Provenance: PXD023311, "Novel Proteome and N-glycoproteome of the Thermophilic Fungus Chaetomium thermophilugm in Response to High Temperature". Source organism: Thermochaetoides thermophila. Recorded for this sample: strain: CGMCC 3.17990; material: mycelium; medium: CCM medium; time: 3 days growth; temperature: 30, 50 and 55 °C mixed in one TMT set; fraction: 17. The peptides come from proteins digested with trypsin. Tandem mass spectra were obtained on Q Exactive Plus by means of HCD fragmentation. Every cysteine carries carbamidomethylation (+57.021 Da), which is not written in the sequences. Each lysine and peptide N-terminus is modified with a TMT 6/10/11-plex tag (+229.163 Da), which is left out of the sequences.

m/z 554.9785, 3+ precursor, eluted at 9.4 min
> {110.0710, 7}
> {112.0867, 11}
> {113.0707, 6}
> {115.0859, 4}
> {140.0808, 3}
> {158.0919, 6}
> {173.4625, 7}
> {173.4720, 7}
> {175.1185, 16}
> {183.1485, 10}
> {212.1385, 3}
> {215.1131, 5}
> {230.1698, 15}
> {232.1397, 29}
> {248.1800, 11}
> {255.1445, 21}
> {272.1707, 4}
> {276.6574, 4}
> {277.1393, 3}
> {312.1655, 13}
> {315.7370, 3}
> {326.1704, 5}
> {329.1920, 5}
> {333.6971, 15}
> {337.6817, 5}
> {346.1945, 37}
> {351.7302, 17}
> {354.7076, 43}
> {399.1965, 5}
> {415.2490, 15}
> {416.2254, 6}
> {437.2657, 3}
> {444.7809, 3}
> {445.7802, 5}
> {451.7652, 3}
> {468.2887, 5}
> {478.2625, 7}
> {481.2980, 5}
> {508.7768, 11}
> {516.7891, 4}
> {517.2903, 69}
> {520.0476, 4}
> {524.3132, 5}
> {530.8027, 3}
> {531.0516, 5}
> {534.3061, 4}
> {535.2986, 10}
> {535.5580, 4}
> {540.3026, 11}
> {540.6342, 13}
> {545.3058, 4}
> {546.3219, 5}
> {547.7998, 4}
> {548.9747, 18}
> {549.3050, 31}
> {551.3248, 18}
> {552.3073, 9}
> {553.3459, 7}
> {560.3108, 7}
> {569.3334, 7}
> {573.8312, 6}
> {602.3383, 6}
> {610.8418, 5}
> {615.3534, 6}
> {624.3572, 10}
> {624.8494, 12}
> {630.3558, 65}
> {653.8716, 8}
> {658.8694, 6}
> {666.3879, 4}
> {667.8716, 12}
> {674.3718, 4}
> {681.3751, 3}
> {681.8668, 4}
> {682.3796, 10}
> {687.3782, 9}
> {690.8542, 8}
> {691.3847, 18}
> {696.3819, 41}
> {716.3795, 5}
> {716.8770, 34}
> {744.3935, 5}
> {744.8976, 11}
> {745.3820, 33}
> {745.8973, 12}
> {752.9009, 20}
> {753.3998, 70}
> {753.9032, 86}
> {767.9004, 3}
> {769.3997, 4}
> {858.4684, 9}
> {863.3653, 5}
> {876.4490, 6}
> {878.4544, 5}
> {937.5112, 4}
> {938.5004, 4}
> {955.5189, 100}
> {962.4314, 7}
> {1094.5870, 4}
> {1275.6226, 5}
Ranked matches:
1. ANHRPIDLTSGPR, probability 0.99
Intensity explained: 55%; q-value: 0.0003; Protein: Presequence protease, mitochondrial (CTHT_0066280, G0SGG8); Protein positions: 281-293; Measured neutral mass: 1661.914 Da
Peak annotations: 175.12 [y1+]; 272.17 [y2+]; 329.19 [y3+]; 416.23 [y4+]; 630.36 [y6+]; 745.38 [y7+]; 858.47 [y8+]; 955.52 [y9+]; 478.26 [y9++]; 681.87 [y12++]; 415.25 [b2+]; 552.31 [b3+]; 276.66 [b3++]; 354.71 [b4++]; 517.29 [b7++]; 573.83 [b8++]; 624.36 [b9++]; 667.87 [b10++]; 696.38 [b11++]; 158.09 [y1-NH3+]; 255.14 [y2-NH3+]; 312.17 [y3-NH3+]; 399.20 [y4-NH3+]; 937.51 [y9-H2O+]; 938.50 [y9-NH3+]; 1094.59 [y10-NH3+]; 547.80 [y10-NH3++]; 691.38 [b4-NH3+]; 346.19 [b4-NH3++]; 508.78 [b7-NH3++]; 615.35 [b9-H2O++]; 658.87 [b10-H2O++]; 687.38 [b11-H2O++]; 524.31 [a3+]; 548.97 [prec-H2O+++]; 549.31 [prec-NH3+++]; 326.17 [internal PID]; 540.30 [internal PIDLT]; 110.07 [imm(H)]; 112.09 [imm(R-NH3)]; 230.17 [intact tag]